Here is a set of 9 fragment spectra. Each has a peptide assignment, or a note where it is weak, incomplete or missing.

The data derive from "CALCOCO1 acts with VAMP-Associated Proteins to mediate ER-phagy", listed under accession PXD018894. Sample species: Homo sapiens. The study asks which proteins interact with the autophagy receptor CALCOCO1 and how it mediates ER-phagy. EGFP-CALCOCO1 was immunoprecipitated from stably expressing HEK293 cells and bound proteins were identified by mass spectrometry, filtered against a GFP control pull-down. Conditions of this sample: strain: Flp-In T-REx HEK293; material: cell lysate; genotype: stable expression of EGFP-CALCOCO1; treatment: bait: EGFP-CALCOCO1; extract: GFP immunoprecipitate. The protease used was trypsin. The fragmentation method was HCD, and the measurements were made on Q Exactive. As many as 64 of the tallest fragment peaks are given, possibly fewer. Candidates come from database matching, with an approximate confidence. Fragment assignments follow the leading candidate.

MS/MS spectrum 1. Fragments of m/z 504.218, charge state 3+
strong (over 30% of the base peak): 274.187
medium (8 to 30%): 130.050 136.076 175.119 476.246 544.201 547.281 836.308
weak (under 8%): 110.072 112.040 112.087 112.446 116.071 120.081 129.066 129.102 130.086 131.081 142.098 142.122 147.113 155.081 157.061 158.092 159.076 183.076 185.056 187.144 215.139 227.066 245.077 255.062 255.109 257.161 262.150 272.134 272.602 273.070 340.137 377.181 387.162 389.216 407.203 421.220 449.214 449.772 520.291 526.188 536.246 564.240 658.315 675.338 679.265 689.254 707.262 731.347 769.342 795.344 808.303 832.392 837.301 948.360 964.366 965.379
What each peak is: 175.119 = y1, 274.187 = y2, 389.216 = y3, 476.246 = y4, 547.281 = y5, 675.338 = y6, 273.070 = b2, 544.201 = b4, 272.602 = b4^2, 707.262 = b5, 836.308 = b6, 964.366 = b7, 158.092 = y1-NH3, 257.161 = y2-NH3, 658.315 = y6-NH3, 255.062 = b2-H2O, 526.188 = b4-H2O, 689.254 = b5-H2O, 130.050 = a1, 245.077 = a2, 679.265 = a5, 131.081 = internal AS-CO, 159.076 = internal AS, 272.134 = internal DR, 387.162 = internal DDR, 449.214 = internal RYE, 564.240 = internal DRYE, 112.087 = immonium R-NH3, 136.076 = immonium Y
Top candidate: (+42.01)-DDDRYEQASDVR, probability 0.90
PTMs: acetylation on the N-terminus
Chemical formula: C60H91N19O27
Intensity explained: 70%

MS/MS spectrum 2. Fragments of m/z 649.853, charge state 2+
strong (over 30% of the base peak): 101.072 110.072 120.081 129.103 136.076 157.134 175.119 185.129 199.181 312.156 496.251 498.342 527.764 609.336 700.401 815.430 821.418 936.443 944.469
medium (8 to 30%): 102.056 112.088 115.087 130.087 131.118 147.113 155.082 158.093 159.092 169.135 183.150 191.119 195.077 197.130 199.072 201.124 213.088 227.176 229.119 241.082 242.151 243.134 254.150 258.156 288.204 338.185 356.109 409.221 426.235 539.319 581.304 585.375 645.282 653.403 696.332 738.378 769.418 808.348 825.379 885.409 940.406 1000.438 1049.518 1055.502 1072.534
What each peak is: 175.119 = y1, 288.204 = y2, 498.342 = y4, 585.375 = y5, 700.401 = y6, 815.430 = y7, 944.469 = y8, 1072.534 = y9, 227.176 = b2, 158.093 = y1-NH3, 1055.502 = y9-NH3, 527.764 = y9-H2O^2, 199.181 = a2, 101.072 = immonium Q, 102.056 = immonium E, 112.088 = immonium R-NH3
Top candidate: LLQEDS(+27.99)SPLLR, probability 0.85
PTMs: formylation on S6
Chemical formula: C56H95N15O20
Intensity explained: 37%

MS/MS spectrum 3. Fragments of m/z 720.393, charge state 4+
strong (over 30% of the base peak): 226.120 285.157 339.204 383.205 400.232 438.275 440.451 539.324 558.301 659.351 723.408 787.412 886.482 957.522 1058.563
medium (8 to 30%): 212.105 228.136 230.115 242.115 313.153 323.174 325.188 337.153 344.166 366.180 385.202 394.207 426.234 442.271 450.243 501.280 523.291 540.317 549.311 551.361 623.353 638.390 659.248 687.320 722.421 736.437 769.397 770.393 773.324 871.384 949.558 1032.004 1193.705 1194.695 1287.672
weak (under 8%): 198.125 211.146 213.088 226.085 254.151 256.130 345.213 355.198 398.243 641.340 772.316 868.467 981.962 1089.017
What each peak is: 400.232 = y3, 501.280 = y4, 558.301 = y5, 659.351 = y6, 787.412 = y7, 394.207 = y7^2, 886.482 = y8, 957.522 = y9, 1058.563 = y10, 1287.672 = y13, 285.157 = b3, 623.353 = b6, 722.421 = b7, 949.558 = b10, 383.205 = y3-NH3, 641.340 = y6-H2O, 769.397 = y7-H2O, 385.202 = y7-H2O^2, 868.467 = y8-H2O, 198.125 = internal QP-CO, 212.105 = internal QT-H2O, 226.120 = internal QP, 228.136 = internal VQ, 230.115 = internal QT, 256.130 = internal GTP, 325.188 = internal VQP, 339.204 = internal PQL, 438.275 = internal PQLV, 551.361 = internal PQLVL
Top candidate: GVQPQLVLGGAAQTASLGTATAVQTGTPQR, probability 0.90
PTMs: none
Chemical formula: C122H208N38O42
Intensity explained: 66%

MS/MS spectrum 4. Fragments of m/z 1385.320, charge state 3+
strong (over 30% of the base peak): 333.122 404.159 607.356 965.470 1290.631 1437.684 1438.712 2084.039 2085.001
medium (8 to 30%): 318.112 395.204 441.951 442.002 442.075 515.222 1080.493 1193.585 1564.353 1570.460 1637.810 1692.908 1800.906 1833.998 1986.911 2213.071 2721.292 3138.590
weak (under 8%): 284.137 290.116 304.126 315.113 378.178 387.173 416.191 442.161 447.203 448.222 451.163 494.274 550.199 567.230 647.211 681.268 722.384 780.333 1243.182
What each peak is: 395.204 = y3, 494.274 = y4, 607.356 = y5, 722.384 = y6, 965.470 = y8, 1080.493 = y9, 1193.585 = y10, 1290.631 = y11, 1437.684 = y12, 1637.810 = y14, 1800.906 = y15, 2084.039 = y17, 333.122 = b3, 404.159 = b4, 567.230 = b5, 681.268 = b6, 780.333 = b7, 378.178 = y3-NH3, 315.113 = b3-H2O, 550.199 = b5-NH3, 284.137 = internal PW, 290.116 = internal AM(+15.99)A, 447.203 = internal PWY, 448.222 = internal AYNV
Top candidate: NAM(+15.99)AYNVQQGFAATLDDDKPWYSIFPIDNEDLVYGR as its M+1 isotope, probability 0.85
PTMs: oxidation on M3
Chemical formula: C187H270N46O60S
Intensity explained: 64%

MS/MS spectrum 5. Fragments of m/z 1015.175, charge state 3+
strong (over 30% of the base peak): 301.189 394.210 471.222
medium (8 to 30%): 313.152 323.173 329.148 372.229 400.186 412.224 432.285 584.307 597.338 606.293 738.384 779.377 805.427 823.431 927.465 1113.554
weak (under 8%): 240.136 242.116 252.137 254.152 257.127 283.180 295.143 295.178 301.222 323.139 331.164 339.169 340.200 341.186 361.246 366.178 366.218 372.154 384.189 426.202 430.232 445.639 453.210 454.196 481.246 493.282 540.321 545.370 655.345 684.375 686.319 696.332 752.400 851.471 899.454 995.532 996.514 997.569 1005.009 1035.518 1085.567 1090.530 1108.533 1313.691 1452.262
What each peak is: 301.189 = y3, 372.229 = y4, 540.321 = y6, 597.338 = y7, 684.375 = y8, 927.465 = y11, 1113.554 = y13, 1313.691 = y15, 1005.009 = y24^2, 430.232 = b5, 584.307 = b7, 752.400 = b9, 823.431 = b10, 1035.518 = b12, 283.180 = y3-H2O, 738.384 = y9-NH3, 899.454 = y22-NH3^2, 996.514 = y24-NH3^2, 254.152 = b3-H2O, 341.186 = b4-H2O, 412.224 = b5-H2O, 805.427 = b10-H2O, 240.136 = internal PAA, 242.116 = internal SGP, 252.137 = internal PGP, 313.152 = internal SAPG, 323.173 = internal APGP, 331.164 = internal TASA, 384.189 = internal PGTGA, 394.210 = internal PGPAA, 471.222 = internal PGTGAS, 481.246 = internal PPGTGA
Top candidate: VTASAPGPAAPDPPGTGASGATVVSGS(+27.99)ASGPAAPGK, probability 0.20 / VTASAPGPAAPDPPGTGASGATVVS(+27.99)GSASGPAAPGK, probability 0.10

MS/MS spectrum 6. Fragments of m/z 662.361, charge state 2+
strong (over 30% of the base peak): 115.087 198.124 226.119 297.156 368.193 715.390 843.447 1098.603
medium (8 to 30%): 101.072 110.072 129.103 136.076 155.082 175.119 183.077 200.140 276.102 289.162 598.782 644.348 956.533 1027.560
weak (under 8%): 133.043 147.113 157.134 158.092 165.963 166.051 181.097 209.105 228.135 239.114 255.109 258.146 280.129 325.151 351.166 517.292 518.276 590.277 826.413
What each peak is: 175.119 = y1, 289.162 = y2, 644.348 = y5, 715.390 = y6, 843.447 = y7, 956.533 = y8, 1027.560 = y9, 1098.603 = y10, 226.119 = b2, 297.156 = b3, 368.193 = b4, 158.092 = y1-NH3, 826.413 = y7-NH3, 280.129 = b3-NH3, 351.166 = b4-NH3, 198.124 = a2, 200.140 = internal QV-CO, 228.135 = internal QV, 101.072 = immonium Q
Top candidate: (+26.02)-AQAALQAQQVNR, probability 0.85
PTMs: an acetaldehyde adduct on the N-terminus
Intensity explained: 70%

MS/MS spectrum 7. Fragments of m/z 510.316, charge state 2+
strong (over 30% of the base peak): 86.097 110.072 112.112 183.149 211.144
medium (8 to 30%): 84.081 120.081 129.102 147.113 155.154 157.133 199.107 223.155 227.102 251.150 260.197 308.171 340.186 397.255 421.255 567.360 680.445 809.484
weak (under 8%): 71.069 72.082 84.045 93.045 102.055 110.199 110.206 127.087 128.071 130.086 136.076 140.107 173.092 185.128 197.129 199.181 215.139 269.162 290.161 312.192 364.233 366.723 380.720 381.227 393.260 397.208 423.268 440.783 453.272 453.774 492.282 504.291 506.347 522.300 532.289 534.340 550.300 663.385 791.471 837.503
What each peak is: 147.113 = y1, 260.197 = y2, 397.255 = y3, 567.360 = y5, 680.445 = y6, 809.484 = y7, 140.107 = b1, 211.144 = b2, 340.186 = b3, 453.272 = b4, 380.720 = b7^2, 129.102 = y1-H2O, 130.086 = y1-NH3, 791.471 = y7-H2O, 492.282 = b5-H2O, 112.112 = a1, 183.149 = a2, 312.192 = a3, 223.155 = internal LH-CO, 251.150 = internal LH, 308.171 = internal GLH, 364.233 = internal LHL, 421.255 = internal LGLH, 84.045 = immonium E-H2O, 84.081 = immonium K-NH3, 86.097 = immonium L/I, 102.055 = immonium E, 110.072 = immonium H
Top candidate: (+26.02)-LAELGLHLK, probability 0.60

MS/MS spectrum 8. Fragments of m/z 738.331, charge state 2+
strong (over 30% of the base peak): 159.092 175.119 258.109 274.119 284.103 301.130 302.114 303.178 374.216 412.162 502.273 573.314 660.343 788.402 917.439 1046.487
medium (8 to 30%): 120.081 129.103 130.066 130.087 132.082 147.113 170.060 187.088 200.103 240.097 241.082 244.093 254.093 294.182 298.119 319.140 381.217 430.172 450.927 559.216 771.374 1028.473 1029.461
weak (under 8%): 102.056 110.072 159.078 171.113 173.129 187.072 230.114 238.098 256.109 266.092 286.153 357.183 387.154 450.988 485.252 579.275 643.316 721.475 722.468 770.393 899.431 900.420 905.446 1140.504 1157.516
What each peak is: 175.119 = y1, 303.178 = y2, 374.216 = y3, 502.273 = y4, 573.314 = y5, 660.343 = y6, 788.402 = y7, 917.439 = y8, 1046.487 = y9, 302.114 = b2, 430.172 = b3, 559.216 = b4, 286.153 = y2-NH3, 485.252 = y4-NH3, 643.316 = y6-NH3, 770.393 = y7-H2O, 771.374 = y7-NH3, 899.431 = y8-H2O, 900.420 = y8-NH3, 1028.473 = y9-H2O, 1029.461 = y9-NH3, 1157.516 = y10-NH3, 284.103 = b2-H2O, 412.162 = b3-H2O, 274.119 = a2, 159.078 = internal SA, 200.103 = internal AQ, 230.114 = internal QE-CO, 240.097 = internal QE-H2O, 258.109 = internal QE, 387.154 = internal QEE, 102.056 = immonium E, 159.092 = immonium W
Top candidate: (+27.99)-SWQEEQSAQAQR, probability 0.85 / S(+27.99)WQEEQSAQAQR, probability 0.05
PTMs: formylation on the N-terminus
Chemical formula: C60H90N20O24
Intensity explained: 71%

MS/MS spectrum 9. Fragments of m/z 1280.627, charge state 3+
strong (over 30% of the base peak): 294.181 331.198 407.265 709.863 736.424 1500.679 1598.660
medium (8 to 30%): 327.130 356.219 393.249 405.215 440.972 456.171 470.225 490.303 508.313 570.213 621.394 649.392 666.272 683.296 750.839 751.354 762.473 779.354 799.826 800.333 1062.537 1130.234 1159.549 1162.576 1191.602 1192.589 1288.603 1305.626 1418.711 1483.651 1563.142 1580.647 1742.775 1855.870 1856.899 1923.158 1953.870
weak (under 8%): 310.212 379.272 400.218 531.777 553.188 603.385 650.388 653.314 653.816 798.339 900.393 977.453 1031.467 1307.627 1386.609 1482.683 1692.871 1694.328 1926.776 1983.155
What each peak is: 331.198 = y3, 800.333 = y7, 1598.660 = y14, 799.826 = y14^2, 1953.870 = y17, 977.453 = y17^2, 1694.328 = y30^2, 356.219 = b3, 649.392 = b6, 762.473 = b7, 400.218 = y4-H3PO4, 1031.467 = y10-H3PO4, 1159.549 = y11-H3PO4, 1288.603 = y12-H3PO4, 1500.679 = y14-H3PO4, 1580.647 = y14-H2O, 750.839 = y14-H3PO4^2, 1742.775 = y16-H3PO4, 1855.870 = y17-H3PO4, 621.394 = a6, 294.181 = internal PPV, 310.212 = internal PVL, 327.130 = internal DPN, 407.265 = internal PPVL, 456.171 = internal PNDE, 470.225 = internal PDEK, 508.313 = internal PPVLT, 570.213 = internal PNDEN, 683.296 = internal PNDENL
Top candidate: LLEPPVLTLDPNDENLILEIPDEKEEATSNS(+79.97)PSK, probability 0.80